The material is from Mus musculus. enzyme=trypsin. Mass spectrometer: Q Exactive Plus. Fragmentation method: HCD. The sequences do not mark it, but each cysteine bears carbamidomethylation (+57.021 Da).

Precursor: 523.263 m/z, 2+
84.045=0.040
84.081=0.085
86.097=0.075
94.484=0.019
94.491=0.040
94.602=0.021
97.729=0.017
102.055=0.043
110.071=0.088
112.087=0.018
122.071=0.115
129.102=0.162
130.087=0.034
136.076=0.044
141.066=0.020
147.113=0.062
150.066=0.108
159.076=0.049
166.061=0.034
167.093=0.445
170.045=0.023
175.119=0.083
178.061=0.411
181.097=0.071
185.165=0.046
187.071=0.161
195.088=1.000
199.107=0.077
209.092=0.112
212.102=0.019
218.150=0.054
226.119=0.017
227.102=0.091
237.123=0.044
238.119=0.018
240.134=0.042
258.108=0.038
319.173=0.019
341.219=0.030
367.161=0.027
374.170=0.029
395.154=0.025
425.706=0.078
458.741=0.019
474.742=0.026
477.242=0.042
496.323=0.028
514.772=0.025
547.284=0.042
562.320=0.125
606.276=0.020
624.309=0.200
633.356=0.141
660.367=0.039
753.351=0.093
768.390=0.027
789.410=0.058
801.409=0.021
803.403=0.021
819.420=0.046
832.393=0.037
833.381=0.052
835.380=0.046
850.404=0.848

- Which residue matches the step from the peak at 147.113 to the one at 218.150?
  A gap of 71.037 fits alanine (A), residue mass 71.037.

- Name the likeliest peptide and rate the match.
  EPGEAGSSIAK [confident, 99%]

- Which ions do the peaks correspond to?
  y1 = 147.11; y2 = 218.15; y6 = 562.32; y7 = 633.36; y9 = 819.42; y10^2 = 458.74; b2 = 227.10; y1-H2O = 129.10; y1-NH3 = 130.09; y9-H2O = 801.41; b2-H2O = 209.09; b4-H2O = 395.15; a1 = 102.06; a2 = 199.11; imm. E-H2O = 84.05; imm. K-NH3 = 84.08; imm. L/I = 86.10
Probable co-eluting peptide: GHPEFSTNR [z=2] - y1 = 175.12; b2 = 195.09; y4 = 477.24; y5 = 624.31; y6 = 753.35; y7 = 850.40